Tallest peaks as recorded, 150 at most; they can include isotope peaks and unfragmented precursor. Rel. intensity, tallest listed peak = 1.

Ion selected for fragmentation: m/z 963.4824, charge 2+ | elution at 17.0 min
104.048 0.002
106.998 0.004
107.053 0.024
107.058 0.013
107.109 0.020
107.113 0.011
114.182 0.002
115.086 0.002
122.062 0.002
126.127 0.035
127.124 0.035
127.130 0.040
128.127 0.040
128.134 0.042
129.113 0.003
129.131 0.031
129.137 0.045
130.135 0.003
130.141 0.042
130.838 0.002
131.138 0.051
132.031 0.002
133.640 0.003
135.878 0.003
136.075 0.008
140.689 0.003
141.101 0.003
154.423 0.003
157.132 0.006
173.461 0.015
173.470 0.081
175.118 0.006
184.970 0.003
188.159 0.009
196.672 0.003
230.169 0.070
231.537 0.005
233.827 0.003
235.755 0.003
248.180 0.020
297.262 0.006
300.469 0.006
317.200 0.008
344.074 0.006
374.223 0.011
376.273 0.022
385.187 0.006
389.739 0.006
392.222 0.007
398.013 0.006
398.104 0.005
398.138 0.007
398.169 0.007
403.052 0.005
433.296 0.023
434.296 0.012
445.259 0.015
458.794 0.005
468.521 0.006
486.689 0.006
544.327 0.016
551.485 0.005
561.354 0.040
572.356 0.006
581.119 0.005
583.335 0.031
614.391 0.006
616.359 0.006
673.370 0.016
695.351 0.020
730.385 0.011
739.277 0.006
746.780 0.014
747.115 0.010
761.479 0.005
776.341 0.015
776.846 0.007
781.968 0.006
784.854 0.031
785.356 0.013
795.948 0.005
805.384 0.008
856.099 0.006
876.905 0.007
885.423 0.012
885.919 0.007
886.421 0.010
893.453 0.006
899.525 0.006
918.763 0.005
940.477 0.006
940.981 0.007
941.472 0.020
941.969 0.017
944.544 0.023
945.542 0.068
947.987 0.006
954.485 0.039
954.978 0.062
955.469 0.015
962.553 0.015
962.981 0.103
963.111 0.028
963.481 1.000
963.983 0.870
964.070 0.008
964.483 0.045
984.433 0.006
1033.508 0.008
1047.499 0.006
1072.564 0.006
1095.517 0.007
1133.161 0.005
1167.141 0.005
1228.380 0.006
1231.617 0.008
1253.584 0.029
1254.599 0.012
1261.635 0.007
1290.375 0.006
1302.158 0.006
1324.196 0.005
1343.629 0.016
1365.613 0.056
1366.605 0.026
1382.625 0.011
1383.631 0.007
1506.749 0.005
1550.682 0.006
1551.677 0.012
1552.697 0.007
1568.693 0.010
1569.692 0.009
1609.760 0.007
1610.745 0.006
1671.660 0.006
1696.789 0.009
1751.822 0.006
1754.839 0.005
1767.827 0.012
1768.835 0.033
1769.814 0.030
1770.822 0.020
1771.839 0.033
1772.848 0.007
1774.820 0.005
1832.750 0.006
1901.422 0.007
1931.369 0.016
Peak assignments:
| m/z | ion |
|---|---|
| 376.273 | y(1) |
| 561.354 | y(3) |
| 1033.508 | y(7) |
| 1253.584 | y(9) |
| 1382.625 | y(10) |
| 1609.760 | y(13) |
| 805.384 | y(13)++ |
| 317.200 | b(1) |
| 374.223 | b(2) |
| 445.259 | b(3) |
| 544.327 | b(4) |
| 673.370 | b(5) |
| 730.385 | b(6) |
| 893.453 | b(7) |
| 1365.613 | b(11) |
| 1550.682 | b(13) |
| 954.485 | parent-H2O++ |
| 954.978 | parent-NH3++ |
| 963.481 | parent++ |
| 398.169 | internal YAY |
| 136.075 | Y immonium |
| 230.169 | whole tag |
| 126.127 | tag reporter |
| 127.124 | tag reporter |
| 127.130 | tag reporter |
| 128.127 | tag reporter |
| 128.134 | tag reporter |
| 129.131 | tag reporter |
| 129.137 | tag reporter |
| 130.135 | tag reporter |
| 130.141 | tag reporter |
| 131.138 | tag reporter |
| 963.983 | parent++ iso1 |
| 964.483 | parent++ iso2 |
| 1366.605 | b(11) iso1 |
| 1383.631 | y(10) iso1 |
Best match: [TMT6plex]-SGAVEGYAYTDANK[TMT6plex] with a sodium ion in place of a proton (+21.982 Da); the site is not settled
Match probability: 90%
Could also be: none in contention
From protein: Cytochrome c (CTHT_0002850, G0RZG2) | Protein positions: 45-58 | Protein's organism: Chaetomium thermophilum

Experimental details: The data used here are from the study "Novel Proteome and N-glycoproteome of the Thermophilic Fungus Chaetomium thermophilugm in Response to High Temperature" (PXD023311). The sample material stems from Thermochaetoides thermophila. Recorded for this sample: strain: CGMCC 3.17990; material: mycelium; medium: CCM medium; time: 3 days growth; temperature: 30, 50 and 55 °C mixed in one TMT set; fraction: 12. The digestion used trypsin. How were the spectra acquired? On Q Exactive Plus, using HCD.